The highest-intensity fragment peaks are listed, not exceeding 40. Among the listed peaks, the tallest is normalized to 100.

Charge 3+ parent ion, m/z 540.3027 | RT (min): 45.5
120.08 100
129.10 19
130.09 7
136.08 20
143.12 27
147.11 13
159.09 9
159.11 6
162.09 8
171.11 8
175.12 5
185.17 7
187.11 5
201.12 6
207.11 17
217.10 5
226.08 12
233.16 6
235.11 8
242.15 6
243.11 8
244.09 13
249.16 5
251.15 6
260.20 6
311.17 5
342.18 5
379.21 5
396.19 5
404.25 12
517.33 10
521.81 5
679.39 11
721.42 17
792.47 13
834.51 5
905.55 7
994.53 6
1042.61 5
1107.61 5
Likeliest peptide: AVGGQVLSELFTNRK
Posterior probability: 75%
Runners-up: another sequence or form, 25%
Explained peaks: 120.08 immonium F, 129.10 y1-H2O, 130.09 y1-NH3, 143.12 a2, 147.11 y1, 171.11 b2, 243.11 int(GGQ), 342.18 int(VGGQ), 396.19 b5-NH3, 994.53 y8, 1107.61 y9

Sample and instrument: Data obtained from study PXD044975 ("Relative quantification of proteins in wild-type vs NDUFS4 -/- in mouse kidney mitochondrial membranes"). The origin of the sample is Mus musculus. The sample: material: kidney mitochondrial membranes; genotype: wild type; health: healthy; time: age 4-5 weeks. The protease used was trypsin. How were the spectra acquired? On Q Exactive HF, using HCD.